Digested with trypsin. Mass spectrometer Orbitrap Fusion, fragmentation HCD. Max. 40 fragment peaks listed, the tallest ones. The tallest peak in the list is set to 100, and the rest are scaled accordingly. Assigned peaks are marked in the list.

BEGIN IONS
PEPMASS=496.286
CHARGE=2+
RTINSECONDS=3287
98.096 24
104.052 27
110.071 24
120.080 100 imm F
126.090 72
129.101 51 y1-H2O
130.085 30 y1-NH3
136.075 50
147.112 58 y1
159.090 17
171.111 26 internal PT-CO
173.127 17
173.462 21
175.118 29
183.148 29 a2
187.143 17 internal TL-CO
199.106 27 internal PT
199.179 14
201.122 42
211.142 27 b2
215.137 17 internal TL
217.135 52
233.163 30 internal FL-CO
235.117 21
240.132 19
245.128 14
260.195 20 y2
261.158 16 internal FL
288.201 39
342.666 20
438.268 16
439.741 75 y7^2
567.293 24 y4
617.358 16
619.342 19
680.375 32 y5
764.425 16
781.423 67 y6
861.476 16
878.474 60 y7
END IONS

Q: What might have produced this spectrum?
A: IPTLC(+57.02)FLK - confident, 99%

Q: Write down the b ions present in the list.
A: b2.

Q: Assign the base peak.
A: The identity of the m/z 120.080 peak is imm F: the immonium ion of phenylalanine.